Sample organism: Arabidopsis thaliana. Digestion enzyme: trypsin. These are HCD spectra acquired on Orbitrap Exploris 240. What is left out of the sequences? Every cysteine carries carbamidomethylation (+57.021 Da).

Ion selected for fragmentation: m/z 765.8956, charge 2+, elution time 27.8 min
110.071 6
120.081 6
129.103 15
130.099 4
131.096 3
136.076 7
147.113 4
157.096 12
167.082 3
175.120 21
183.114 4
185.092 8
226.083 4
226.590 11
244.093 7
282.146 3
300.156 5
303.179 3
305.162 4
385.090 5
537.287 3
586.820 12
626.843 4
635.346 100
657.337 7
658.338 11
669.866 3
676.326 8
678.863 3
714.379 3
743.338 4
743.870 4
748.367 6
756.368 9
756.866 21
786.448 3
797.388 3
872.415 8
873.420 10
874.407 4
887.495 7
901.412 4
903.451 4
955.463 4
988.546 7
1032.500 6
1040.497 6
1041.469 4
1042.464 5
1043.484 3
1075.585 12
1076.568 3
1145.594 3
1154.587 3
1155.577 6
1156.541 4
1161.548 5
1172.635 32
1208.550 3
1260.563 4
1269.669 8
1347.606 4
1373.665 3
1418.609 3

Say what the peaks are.
- internal-SP-CO, 157.096
- internal-SP-H2O, 167.082
- y(1), 175.120
- internal-SP, 185.092
- b(3)-H2O, 244.093
- internal-SPP, 282.146
- y(2), 303.179
- y(10)^2, 586.820
- y(11)^2, 635.346
- y(12)^2, 678.863
- y(6), 786.448
- y(7), 887.495
- y(8), 988.546
- y(9), 1075.585
- y(10), 1172.635

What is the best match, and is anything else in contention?
SSSPPSTTELQIQR - near certain

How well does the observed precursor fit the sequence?
We calculate m/z 765.8916, so the error is +5.3 ppm.

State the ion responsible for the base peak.
You are looking at y(11)^2 at m/z 635.346, which corresponds to the last 11 residues (PPSTTELQIQR), charge 2+.

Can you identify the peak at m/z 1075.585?
m/z 1075.585 corresponds to y(9), i.e. the last 9 residues (STTELQIQR), charge 1+.

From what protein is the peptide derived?
AT3g61870/F21F14_40 (F21F14.40, Q9M277), residues 144 to 157; it is shared, with other genes numbering 2.